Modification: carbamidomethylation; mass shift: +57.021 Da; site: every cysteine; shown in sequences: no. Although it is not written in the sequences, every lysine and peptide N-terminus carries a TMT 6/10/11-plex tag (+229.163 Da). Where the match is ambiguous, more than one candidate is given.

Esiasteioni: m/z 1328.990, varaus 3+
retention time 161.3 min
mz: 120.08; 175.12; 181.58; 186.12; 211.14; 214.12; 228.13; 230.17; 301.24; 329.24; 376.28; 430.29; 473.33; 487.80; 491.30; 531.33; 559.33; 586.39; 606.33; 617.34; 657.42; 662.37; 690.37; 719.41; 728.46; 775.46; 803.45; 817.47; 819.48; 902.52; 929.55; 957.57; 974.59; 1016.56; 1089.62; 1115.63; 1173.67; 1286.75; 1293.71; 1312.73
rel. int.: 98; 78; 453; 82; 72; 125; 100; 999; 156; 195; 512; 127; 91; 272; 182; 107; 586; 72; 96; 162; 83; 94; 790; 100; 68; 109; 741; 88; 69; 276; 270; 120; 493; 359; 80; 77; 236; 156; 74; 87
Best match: VTEMLVNVLNICSDDELGSEEDGFDGATAAARK
How sure: 90%
Runners-up: none
Chemical formula: C162[13C]8H276N42[15N]2O61S2 | Theoretical neutral mass: 3983.9498 Da | Bond coverage: 12 of 32 | Source protein: Protein phosphatase 3 catalytic subunit alpha (Ppp3ca, P63328) | Neutral mass: 3983.948 Da | Residues the ladder does not order: L9-D22, G23-F24, G26-R32
Peak identities: F immonium at 120.08; internal VN-28 at 186.12; internal VN at 214.12; internal LN at 228.13; intact tag at 230.17; a1 at 301.24; b1 at 329.24; y1 at 376.28; b2 at 430.29; y8^2+ at 487.80; a3 at 531.33; b3 at 559.33; y3-17 at 586.39; y4-17 at 657.42; a4 at 662.37; b4 at 690.37; y5-17 at 728.46; a5 at 775.46; b5 at 803.45; b6 at 902.52; y8-17 at 957.57; y8 at 974.59; b7 at 1016.56; y9 at 1089.62; b8 at 1115.63; y11 at 1293.71

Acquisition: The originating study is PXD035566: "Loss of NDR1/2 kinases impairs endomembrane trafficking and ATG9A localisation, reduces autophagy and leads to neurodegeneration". Sample species: Mus musculus. Conditions of this sample: strain: C57BL/6J background; material: hippocampus; time: postnatal day 20; extract: total proteome (phospho-enrichment flow-through), high-pH reversed-phase fraction; tmt mix: 5 control and 5 Ndr1/2 double knockout hippocampi; fraction: high-pH fraction 4. Enzyme: trypsin. The spectra come from Orbitrap Eclipse, and fragmentation was by HCD.